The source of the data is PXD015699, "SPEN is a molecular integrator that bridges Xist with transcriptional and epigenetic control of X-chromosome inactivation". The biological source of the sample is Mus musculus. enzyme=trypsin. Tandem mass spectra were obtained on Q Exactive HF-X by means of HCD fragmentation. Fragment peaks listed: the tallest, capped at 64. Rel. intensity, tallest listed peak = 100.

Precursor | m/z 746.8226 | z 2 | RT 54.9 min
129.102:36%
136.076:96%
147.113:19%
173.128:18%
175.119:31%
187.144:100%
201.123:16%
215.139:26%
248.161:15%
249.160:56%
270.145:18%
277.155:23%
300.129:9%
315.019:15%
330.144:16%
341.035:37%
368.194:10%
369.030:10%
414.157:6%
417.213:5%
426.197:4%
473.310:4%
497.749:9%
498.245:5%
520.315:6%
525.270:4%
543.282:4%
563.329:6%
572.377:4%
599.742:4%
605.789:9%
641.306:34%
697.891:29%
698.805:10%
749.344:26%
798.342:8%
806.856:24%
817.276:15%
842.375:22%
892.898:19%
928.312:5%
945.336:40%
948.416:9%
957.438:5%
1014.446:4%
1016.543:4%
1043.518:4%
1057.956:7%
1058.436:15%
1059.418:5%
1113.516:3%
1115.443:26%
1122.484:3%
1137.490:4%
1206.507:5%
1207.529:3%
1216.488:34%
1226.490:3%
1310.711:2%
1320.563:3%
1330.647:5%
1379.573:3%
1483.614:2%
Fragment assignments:
175.119: y1+ +R
817.276: y7+
945.336: y8+ +Q
1115.443: y10+ +GI
1216.488: y11+ +T
277.155: b2+ +LY
928.312: y8-NH3+
599.742: y11-H2O++
417.213: b4-H2O+
249.160: a2+
136.076: imm Y
Possible sequences:
#1 LYTGIQCYS(-h2o)CGM(ox)R | probable
PTMs: dehydration on S9 and oxidation on M12
Chemical formula: C63H97N17O19S3
Monoisotopic mass: 1491.6309 Da
Precursor error: -0.2 ppm
Bond coverage: 5 of 12
Species: Mus musculus
Measured neutral mass: 1491.631 Da
Order not fixed by the main ion series: L1-Y2, G4-I5, C7-M12